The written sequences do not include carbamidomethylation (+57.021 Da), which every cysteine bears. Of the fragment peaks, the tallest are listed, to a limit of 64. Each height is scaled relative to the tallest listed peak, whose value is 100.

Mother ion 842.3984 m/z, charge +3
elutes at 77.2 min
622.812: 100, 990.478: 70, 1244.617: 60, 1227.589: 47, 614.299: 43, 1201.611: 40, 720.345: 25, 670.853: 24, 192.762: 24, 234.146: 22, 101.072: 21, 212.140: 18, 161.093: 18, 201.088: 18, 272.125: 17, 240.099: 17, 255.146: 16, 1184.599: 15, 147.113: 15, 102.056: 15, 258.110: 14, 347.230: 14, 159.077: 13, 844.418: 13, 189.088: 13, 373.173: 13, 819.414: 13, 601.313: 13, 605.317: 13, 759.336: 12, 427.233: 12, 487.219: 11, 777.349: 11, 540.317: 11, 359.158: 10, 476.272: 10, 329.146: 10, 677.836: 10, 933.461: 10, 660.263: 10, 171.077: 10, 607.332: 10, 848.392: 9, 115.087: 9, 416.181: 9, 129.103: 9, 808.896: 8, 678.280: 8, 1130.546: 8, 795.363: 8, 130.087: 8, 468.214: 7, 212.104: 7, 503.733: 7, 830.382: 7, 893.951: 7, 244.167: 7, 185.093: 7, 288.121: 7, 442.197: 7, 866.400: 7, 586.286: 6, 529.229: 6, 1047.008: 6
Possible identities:
- TSTTSSMVASAEQPR[Deamidated]GNVDEELSK (confident, 98%)
Formula: C101H169N29O44S
Calculated mass: 2524.1599 Da
Error: +5.3 ppm
Share of listed intensity explained: 71%
From protein: Protein phosphatase inhibitor 2 (PPP1R2, P41236)
Location: 19-42
Neutral mass: 2524.173 Da
Order not shown by the fragments: T1-S2, T3-V8, S10-Q13, P14-R15
Peak identities: 147.113 = y1; 234.146 = y2; 347.230 = y3; 476.272 = y4; 605.317 = y5; 720.345 = y6; 819.414 = y7; 933.461 = y8; 990.478 = y9; 1244.617 = y11; 622.812 = y11 2+; 189.088 = b2; 795.363 = b8; 866.400 = b9; 129.103 = y1-H2O; 130.087 = y1-NH3; 1130.546 = y10-NH3; 1227.589 = y11-NH3; 614.299 = y11-NH3 2+; 677.836 = y12-H2O 2+; 171.077 = b2-H2O; 272.125 = b3-H2O; 373.173 = b4-H2O; 678.280 = b7-H2O; 777.349 = b8-H2O; 848.392 = b9-H2O; 161.093 = a2; 159.077 = internal AS; 201.088 = internal AE; 240.099 = internal EQ-H2O; 255.146 = internal PR[Deamidated]; 258.110 = internal EQ; 288.121 = internal SAE; 329.146 = internal AEQ; 359.158 = internal ASAE; 416.181 = internal SAEQ; 101.072 = imm(Q); 102.056 = imm(E)

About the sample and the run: The sample is from Homo sapiens. Recorded for this sample: material: saliva; clinical group: healthy; fraction: 8. Digestion was done with trypsin. The fragments were produced by HCD.